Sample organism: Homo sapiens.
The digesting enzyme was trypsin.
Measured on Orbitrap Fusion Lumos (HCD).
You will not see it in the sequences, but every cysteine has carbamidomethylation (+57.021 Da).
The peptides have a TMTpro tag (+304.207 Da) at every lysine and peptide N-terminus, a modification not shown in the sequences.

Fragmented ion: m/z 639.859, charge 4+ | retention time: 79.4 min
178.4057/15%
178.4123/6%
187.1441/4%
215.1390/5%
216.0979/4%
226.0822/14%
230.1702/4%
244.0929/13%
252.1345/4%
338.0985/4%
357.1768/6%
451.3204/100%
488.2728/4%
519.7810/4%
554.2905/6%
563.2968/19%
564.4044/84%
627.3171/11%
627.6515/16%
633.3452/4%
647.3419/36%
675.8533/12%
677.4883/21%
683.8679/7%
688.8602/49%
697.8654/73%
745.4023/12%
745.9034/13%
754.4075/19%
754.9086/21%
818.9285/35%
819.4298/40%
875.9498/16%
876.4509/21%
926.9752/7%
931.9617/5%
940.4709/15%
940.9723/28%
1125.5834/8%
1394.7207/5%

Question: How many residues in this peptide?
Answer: A total of 17 residues.

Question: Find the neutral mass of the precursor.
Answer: 2555.407 Da, found by subtracting 1.00728 from the m/z and multiplying the difference by 4.

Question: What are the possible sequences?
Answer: DRDVTFSPATIENELIK
Probability correct: 0.99
Next best: none

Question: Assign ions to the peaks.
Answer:
| m/z | ion |
|---|---|
| 451.3204 | y1 |
| 564.4044 | y2 |
| 697.8654 | b10^2 |
| 688.8602 | b10-18^2 |
| 819.4298 | b12^2+i |
| 647.3419 | b9^2 |
| 818.9285 | b12^2 |
| 940.9723 | b14^2+i |
| 876.4509 | b13^2+i |
| 677.4883 | y3 |
| 754.9086 | b11^2+i |
| 754.4075 | b11^2 |
| 563.2968 | b7^2 |
| 875.9498 | b13^2 |
| 940.4709 | b14^2 |
| 226.0822 | internal-EN-18 |
| 244.0929 | internal-EN |
| 745.9034 | b11-18^2+i |
| 745.4023 | b11-18^2 |
| 1125.5834 | b7 |
| 554.2905 | b7-18^2 |
| 357.1768 | internal-IEN |
| 1394.7207 | b10 |
| 215.1390 | internal-TI |
| 931.9617 | b14-17^2 |
| 519.7810 | b6^2 |
| 187.1441 | internal-TI-28 |
| 216.0979 | internal-EN-28 |

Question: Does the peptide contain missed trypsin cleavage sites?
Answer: Missed sites: 1, after R2.